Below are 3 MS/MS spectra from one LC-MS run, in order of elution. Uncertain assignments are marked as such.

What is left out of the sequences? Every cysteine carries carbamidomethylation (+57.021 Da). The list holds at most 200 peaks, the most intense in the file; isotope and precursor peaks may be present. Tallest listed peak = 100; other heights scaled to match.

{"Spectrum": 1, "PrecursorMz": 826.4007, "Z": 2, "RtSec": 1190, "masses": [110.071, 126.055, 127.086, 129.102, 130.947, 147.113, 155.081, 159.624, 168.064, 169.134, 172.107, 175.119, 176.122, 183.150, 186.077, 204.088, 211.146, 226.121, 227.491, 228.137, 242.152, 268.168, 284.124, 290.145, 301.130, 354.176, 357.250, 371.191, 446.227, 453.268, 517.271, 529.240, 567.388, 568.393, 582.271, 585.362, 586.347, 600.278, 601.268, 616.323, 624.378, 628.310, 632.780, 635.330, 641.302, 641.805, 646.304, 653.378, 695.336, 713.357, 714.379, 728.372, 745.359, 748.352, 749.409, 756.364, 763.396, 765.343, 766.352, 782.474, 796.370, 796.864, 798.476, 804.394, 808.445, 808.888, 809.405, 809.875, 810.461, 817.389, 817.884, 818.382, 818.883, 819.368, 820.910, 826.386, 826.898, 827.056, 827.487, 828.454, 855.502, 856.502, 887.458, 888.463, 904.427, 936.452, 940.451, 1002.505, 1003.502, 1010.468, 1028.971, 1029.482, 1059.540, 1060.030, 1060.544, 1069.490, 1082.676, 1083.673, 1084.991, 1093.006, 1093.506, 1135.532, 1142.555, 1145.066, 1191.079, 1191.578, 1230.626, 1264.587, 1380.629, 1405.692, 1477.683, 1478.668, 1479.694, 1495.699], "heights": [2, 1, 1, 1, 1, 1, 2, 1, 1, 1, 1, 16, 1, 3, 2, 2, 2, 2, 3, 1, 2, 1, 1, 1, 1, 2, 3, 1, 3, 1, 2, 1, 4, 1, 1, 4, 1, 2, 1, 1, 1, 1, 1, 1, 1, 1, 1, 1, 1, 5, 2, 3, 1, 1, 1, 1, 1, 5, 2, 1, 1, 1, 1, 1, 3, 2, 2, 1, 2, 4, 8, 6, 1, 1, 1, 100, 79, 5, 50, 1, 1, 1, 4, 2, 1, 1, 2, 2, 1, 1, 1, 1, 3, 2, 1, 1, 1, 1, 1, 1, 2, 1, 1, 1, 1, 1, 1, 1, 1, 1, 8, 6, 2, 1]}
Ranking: {"LQEKEDLQELNDR, carrying a sodium ion in place of a proton (+21.982 Da) at an undetermined site": "very likely"}
Source protein: Prelamin-A/C (LMNA, A0AAA9SIS5)
Position in protein: 29-41
Measured neutral mass: 1650.787 Da
Fragment ions: 175.12: y1, 176.12: y1 M+1, 242.15: b2, 290.15: y2, 371.19: b3, 517.27: y4, 628.31: y5-H2O, 632.78: y10-NH3(2+), 641.30: y10(2+), 641.81: y10(2+) M+1, 646.30: y5, 756.36: y6-H2O, 765.34: b6, 766.35: b6 M+1, 817.39: precursor-H2O(2+), 817.88: precursor-NH3(2+), 818.38: precursor-NH3(2+) M+1, 818.88: precursor-NH3(2+) M+2, 887.46: y7, 888.46: y7 M+1, 1135.53: b9, 1264.59: y10-NH3, 1477.68: b12

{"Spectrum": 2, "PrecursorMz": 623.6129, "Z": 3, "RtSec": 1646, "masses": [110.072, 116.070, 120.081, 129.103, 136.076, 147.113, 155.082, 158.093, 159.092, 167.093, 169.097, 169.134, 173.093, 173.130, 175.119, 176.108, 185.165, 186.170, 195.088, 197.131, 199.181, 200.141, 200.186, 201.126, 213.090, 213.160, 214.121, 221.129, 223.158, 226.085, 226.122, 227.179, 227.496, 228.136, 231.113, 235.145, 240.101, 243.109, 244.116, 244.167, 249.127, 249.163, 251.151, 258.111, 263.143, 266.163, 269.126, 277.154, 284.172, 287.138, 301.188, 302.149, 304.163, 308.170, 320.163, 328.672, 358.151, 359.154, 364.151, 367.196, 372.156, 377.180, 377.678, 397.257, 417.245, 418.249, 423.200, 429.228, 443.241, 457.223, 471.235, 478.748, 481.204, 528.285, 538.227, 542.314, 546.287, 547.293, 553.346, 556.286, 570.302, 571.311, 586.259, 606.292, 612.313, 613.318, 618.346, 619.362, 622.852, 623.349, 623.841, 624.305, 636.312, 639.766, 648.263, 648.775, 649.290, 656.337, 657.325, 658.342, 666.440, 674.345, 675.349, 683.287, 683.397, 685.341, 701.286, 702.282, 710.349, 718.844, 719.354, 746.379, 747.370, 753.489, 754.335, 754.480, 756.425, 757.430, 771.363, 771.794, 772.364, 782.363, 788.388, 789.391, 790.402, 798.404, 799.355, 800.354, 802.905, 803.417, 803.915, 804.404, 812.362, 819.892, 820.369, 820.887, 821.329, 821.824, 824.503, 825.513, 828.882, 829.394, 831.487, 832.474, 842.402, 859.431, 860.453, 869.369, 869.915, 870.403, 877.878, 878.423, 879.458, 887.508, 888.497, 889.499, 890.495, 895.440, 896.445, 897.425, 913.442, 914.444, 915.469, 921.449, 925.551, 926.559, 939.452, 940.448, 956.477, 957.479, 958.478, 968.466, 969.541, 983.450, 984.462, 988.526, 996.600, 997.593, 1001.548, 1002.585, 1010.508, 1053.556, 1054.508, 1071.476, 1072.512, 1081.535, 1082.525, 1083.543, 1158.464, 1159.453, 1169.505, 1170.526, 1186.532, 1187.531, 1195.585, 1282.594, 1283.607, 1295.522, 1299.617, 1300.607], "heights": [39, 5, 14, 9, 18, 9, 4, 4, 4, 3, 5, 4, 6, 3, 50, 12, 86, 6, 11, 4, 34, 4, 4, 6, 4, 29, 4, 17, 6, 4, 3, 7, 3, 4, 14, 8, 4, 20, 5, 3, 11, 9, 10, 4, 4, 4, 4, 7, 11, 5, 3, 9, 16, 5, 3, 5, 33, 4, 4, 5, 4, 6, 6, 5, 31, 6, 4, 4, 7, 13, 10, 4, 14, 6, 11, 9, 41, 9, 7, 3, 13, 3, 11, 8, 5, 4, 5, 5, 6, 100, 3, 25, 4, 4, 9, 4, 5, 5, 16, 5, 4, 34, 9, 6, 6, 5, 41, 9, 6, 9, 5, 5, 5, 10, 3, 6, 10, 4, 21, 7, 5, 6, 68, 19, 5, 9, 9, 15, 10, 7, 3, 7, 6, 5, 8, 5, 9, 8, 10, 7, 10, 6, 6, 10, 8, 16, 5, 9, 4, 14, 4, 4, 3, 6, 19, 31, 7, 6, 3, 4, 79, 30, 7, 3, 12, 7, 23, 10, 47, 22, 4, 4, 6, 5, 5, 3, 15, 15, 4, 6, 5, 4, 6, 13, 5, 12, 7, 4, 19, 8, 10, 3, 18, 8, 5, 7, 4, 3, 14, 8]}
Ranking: {"LIVSCHSDGSYCQWR selected as M+1": "toss-up"}
Measured neutral mass: 1867.817 Da (M+1 peak)
Fragment ions: 110.07: Imm-H, 136.08: Imm-Y, 158.09: y1-NH3, 159.09: Imm-W, 175.12: y1, 199.18: a2, 200.19: a2 M+1, 227.18: b2, 648.26: y10(2+), 649.29: y4, 771.79: y12(2+), 812.36: y5, 821.33: y13(2+), 821.82: y13(2+) M+1, 869.37: y14-NH3(2+), 877.88: y14(2+), 1158.46: y9, 1295.52: y10

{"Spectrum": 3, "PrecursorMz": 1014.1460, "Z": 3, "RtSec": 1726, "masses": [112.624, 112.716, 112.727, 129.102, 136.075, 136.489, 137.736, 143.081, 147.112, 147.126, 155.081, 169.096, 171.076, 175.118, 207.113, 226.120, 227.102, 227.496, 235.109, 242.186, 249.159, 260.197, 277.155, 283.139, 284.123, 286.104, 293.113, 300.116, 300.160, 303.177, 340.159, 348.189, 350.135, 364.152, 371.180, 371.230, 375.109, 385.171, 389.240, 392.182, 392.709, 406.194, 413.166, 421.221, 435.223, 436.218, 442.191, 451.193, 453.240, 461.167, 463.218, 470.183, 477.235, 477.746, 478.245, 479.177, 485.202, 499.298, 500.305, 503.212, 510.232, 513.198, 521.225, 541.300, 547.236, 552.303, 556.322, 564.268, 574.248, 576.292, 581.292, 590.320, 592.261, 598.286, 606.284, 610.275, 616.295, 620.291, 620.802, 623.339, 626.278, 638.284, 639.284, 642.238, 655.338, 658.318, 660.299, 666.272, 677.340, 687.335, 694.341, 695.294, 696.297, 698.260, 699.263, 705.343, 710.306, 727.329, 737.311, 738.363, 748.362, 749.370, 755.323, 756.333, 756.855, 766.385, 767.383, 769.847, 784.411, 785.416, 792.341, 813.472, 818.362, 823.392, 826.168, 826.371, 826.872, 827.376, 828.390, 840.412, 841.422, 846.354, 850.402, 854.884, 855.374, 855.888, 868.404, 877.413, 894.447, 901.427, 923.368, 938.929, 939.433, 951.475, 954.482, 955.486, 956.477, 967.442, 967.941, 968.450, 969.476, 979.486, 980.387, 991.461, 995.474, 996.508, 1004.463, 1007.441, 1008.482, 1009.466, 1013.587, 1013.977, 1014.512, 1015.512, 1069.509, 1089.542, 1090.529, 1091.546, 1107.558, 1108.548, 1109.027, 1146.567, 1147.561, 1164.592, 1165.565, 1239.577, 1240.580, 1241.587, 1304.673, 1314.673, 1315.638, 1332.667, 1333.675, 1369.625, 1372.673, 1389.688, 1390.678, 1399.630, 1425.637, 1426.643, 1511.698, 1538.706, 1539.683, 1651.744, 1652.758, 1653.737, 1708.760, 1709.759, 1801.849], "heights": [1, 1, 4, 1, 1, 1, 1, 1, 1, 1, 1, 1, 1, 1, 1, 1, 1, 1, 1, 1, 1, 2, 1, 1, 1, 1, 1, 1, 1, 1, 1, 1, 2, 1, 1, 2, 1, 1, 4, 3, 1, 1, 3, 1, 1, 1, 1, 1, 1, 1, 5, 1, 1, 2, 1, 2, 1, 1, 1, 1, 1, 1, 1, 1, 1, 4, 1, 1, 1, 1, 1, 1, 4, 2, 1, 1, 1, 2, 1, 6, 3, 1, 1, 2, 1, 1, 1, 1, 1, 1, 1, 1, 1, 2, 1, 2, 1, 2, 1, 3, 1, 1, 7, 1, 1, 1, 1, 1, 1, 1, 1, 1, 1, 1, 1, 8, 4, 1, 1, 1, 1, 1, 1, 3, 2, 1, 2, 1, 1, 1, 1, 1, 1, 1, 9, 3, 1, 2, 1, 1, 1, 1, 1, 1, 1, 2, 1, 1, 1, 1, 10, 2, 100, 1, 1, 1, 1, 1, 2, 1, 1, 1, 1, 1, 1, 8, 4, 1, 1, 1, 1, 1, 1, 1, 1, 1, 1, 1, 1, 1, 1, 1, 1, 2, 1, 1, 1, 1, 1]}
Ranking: {"GPQGLQGQQGGVGPAGP[Oxidation]P[Oxidation]GEP[Oxidation]GDP[Oxidation]GPMGPVGAR": "likely"}
Measured neutral mass: 3039.416 Da
Fragment ions: 155.08: b2, 175.12: y1, 226.12: int. GPA, 283.14: b3, 284.12: int. GP[Oxidation]P[Oxidation], 286.10: int. P[Oxidation]GD, 303.18: y3, 340.16: b4, 392.71: y8(2+), 413.17: int. P[Oxidation]P[Oxidation]GE, 421.22: y9(2+), 436.22: b5-NH3, 453.24: b5, 477.75: y10(2+), 478.25: y10(2+) M+1, 499.30: y5, 500.31: y5 M+1, 556.32: y6, 564.27: b6-NH3, 620.29: y13(2+), 748.36: b8-H2O, 749.37: b8-H2O M+1, 766.39: b8, 767.38: b8 M+1, 769.85: y16(2+), 784.41: y8, 785.42: y8 M+1, 826.37: y17(2+), 826.87: y17(2+) M+1, 827.38: y17(2+) M+2, 854.88: y18(2+), 877.41: b9-NH3, 894.45: b9, 938.93: y20(2+), 939.43: y20(2+) M+1, 951.48: b10, 954.48: y10, 955.49: y10 M+1, 967.44: y21(2+), 967.94: y21(2+) M+1, 968.45: y21(2+) M+2, 991.46: b11-NH3, 1008.48: b11, 1069.51: y11, 1089.54: b12-H2O, 1090.53: b12-NH3, 1107.56: b12, 1146.57: b13-H2O, 1147.56: b13-NH3, 1164.59: b13, 1239.58: y13, 1240.58: y13 M+1, 1241.59: y13 M+2, 1304.67: a15, 1314.67: b15-H2O, 1315.64: b15-NH3, 1332.67: b15, 1333.68: b15 M+1, 1372.67: b16-NH3, 1389.69: b16, 1425.64: y15, 1426.64: y15 M+1, 1538.71: y16, 1651.74: y17, 1652.76: y17 M+1, 1708.76: y18, 1709.76: y18 M+1, 1801.85: b20

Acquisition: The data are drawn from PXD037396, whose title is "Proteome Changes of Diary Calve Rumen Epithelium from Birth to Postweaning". The analysed material came from Bos taurus. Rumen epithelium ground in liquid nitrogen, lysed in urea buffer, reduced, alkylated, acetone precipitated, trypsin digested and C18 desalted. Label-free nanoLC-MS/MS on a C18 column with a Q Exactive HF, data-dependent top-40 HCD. Conditions of this sample: strain: Holstein; material: rumen epithelium. Protease for the digest: trypsin. Recorded with HCD fragmentation (instrument: Q Exactive HF).